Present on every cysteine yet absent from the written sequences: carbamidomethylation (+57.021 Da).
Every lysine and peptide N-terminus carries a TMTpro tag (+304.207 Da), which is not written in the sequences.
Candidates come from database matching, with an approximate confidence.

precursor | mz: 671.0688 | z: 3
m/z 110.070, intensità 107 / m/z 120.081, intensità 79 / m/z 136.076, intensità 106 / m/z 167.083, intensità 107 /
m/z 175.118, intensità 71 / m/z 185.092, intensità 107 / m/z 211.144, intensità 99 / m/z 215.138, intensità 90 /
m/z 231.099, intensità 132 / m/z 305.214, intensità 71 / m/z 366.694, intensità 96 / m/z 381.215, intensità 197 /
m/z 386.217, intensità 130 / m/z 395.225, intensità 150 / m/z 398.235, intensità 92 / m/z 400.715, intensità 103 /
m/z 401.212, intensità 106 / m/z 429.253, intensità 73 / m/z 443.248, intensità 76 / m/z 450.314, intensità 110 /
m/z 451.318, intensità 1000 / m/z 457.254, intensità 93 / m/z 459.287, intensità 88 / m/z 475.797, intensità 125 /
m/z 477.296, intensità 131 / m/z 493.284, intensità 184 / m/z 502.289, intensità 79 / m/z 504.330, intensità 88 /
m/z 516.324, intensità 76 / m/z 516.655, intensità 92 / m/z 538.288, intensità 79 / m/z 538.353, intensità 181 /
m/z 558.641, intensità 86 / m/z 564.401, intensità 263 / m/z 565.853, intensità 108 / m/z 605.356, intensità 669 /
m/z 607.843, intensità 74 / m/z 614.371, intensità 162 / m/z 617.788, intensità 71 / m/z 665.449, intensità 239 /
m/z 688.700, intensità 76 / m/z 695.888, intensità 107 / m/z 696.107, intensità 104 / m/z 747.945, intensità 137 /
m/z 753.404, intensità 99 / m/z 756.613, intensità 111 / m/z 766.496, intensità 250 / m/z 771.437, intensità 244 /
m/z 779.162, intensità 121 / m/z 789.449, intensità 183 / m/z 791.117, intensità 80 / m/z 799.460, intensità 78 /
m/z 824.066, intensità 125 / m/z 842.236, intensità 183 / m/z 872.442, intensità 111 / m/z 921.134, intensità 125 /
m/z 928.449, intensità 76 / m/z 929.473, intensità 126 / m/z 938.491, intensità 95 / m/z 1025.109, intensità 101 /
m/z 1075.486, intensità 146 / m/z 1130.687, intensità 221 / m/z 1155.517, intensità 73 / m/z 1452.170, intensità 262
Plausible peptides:
* ATQPSLTELTTLK (99%)
Theoretical neutral mass: 2010.1858 Da | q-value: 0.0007 | Species: Homo sapiens | Precursor neutral mass: 2010.185 Da | Order taken from the database: A1-T2, P4-L9
Identified fragments:
* 305.214 = cleaved tag
* 451.318 = y1
* 459.287 = b2-H2O
* 477.296 = b2
* 564.401 = y2
* 605.356 = b3
* 665.449 = y3
* 766.496 = y4

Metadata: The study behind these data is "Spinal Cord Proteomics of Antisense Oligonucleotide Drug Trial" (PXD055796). The origin of the sample is Homo sapiens. Recorded for this sample: run type: fraction series; material: spinal cord tissue; extract: high-pH reversed-phase peptide fraction; fraction: 05. Digestion of the proteins employed trypsin. The spectra come from Orbitrap Astral, and fragmentation was by HCD.